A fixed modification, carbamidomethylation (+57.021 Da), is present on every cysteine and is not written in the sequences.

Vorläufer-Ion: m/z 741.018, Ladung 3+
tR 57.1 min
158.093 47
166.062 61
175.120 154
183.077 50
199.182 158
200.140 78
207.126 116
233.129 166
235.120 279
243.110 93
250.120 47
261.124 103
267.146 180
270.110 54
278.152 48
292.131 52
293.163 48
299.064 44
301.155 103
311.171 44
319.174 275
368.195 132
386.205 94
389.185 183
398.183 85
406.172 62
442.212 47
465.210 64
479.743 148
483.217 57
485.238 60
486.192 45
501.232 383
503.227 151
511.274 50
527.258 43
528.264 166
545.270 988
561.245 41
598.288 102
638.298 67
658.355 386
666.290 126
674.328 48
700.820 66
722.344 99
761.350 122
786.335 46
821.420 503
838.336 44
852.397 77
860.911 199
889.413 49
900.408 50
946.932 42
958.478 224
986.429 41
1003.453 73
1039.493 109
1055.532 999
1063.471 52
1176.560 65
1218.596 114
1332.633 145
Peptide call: (fo)-TAKGDPYQNYPHYIPEGSR, 90%
Elemental formula: C99H141N27O32
Theoretical neutral mass: 2220.0236 Da
Bonds covered: 15 of 18
Observed mass: 2220.032 Da
Residues whose order the peaks leave open: T1-A2, P15-E16, G17-S18
Annotation:
ion	m/z
y1-NH3	158.093
y1	175.120
b2-H2O	183.077
int. AK	200.140
int. PH-CO	207.126
int. PY-CO	233.129
int. PH	235.120
int. QN	243.110
int. PY	261.124
int. GDP	270.110
int. YQ	292.131
b3-H2O	311.171
y3	319.174
b4-H2O	368.195
b4	386.205
int. PYQ	389.185
int. YPH	398.183
int. YQN	406.172
y8++	479.743
b5-H2O	483.217
b5	501.232
int. PYQN	503.227
y5-H2O	527.258
y9++	528.264
y5	545.270
int. YPHY	561.245
b6	598.288
y6	658.355
int. PYQNY	666.290
y17+++	674.328
b12++	700.820
y12-NH3++	722.344
b7	761.350
y7	821.420
y14-NH3++	852.397
y14++	860.911
b8	889.413
y16++	946.932
y8	958.478
b9-NH3	986.429
b9	1003.453
y9	1055.532
y10	1218.596
y11	1332.633

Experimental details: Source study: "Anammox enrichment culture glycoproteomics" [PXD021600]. Organisms in this study: Candidatus Kuenenia stuttgartensis and Candidatus Brocadia sapporoensis. Digestion of the proteins employed trypsin. Acquisition: HCD on Q Exactive.